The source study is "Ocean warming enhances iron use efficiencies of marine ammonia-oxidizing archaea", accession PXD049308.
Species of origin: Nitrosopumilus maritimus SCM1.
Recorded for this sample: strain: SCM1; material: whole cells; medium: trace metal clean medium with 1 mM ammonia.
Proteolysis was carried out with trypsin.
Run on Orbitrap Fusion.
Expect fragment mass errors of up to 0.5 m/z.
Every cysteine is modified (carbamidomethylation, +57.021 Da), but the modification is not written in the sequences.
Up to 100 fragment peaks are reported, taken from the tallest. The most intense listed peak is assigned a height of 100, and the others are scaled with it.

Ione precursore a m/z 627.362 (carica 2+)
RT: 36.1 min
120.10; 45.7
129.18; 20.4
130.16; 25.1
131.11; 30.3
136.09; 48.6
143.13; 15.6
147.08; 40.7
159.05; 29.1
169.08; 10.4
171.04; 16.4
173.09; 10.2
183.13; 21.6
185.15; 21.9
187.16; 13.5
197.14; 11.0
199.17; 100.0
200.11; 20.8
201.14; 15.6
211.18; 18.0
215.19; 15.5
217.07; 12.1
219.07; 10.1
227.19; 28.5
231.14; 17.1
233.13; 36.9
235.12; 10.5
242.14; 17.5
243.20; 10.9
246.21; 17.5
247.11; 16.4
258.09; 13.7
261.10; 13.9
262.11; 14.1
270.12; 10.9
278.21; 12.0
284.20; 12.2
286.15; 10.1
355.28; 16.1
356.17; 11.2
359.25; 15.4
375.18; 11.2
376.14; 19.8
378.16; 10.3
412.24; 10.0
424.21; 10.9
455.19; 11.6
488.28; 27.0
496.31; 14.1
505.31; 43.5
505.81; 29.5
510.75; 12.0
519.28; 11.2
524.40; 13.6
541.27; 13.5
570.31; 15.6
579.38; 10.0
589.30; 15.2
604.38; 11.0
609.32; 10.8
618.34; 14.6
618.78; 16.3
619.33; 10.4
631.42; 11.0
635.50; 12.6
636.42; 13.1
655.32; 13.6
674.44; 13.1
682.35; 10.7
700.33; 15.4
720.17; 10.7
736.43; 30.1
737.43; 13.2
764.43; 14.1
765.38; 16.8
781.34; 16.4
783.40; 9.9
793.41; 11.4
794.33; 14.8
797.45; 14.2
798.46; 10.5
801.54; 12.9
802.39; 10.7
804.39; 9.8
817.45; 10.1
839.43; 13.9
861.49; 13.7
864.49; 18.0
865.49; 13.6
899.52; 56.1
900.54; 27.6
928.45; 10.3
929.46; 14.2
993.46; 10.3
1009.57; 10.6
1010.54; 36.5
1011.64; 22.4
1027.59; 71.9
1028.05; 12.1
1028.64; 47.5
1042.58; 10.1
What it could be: {"LIQYTFELVK": "very strong"}
Modified residues: none; Theoretical neutral mass: 1252.7067 Da; Backbone bonds with an ion: 8 of 9; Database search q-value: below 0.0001; Species: Nitrosopumilus maritimus
Identified fragments: 147.08 -> y1 | 246.21 -> y2 | 359.25 -> y3 | 488.28 -> y4 | 635.50 -> y5 | 736.43 -> y6 | 899.52 -> y7 | 1027.59 -> y8 | 227.19 -> b2 | 355.28 -> b3 | 1009.57 -> y8-H2O | 1010.54 -> y8-NH3 | 199.17 -> a2 | 120.10 -> imm F | 136.09 -> imm Y | 737.43 -> y6 13C | 900.54 -> y7 13C | 1011.64 -> y8-NH3 13C